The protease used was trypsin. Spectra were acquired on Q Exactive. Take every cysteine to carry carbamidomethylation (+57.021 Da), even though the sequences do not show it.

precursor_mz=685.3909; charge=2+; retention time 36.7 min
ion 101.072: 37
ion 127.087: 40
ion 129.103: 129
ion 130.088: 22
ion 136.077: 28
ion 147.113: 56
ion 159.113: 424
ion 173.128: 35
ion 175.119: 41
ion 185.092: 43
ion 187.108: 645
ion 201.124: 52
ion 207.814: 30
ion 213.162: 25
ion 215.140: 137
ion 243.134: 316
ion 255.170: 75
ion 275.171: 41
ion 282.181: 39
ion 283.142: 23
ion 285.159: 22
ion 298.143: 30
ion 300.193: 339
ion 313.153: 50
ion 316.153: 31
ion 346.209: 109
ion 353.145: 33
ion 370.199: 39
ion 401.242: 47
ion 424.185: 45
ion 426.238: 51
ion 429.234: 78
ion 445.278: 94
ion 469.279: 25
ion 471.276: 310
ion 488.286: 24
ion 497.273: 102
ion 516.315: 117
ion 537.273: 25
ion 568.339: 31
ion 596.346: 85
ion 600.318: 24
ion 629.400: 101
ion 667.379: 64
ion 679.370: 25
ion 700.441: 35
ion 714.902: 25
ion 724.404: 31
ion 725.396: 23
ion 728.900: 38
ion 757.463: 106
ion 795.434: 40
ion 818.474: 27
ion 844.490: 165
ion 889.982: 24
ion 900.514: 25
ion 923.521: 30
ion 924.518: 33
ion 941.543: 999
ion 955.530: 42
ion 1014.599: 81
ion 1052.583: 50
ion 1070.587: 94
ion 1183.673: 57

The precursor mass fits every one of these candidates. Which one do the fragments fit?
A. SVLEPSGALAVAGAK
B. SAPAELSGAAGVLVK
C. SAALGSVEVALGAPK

Answer: A (SVLEPSGALAVAGAK).

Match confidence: 0.99
Assignments: 941.543 (y11) | 187.108 (b2) | 159.113 (a2) | 300.193 (b3) | 243.134 (int(LE)) | 471.276 (y11^2+) | 844.490 (y10) | 215.140 (int(LE-CO)) | 129.103 (y1-H2O) | 516.315 (y6) | 346.209 (y4) | 757.463 (y9) | 497.273 (int(PSGALA)) | 629.400 (y7) | 1070.587 (y12) | 445.278 (y5) | 429.234 (b4) | 1183.673 (y13) | 147.113 (y1) | 201.124 (y2-NH3) | 426.238 (int(PSGAL)) | 1052.583 (y12-H2O) | 313.153 (int(PSGA)) | 401.242 (a4) | 185.092 (int(PS)) | 275.171 (y3) | 282.181 (b3-H2O) | 700.441 (y8) | 924.518 (y11-NH3) | 213.162 (int(VL)) | 130.088 (y1-NH3)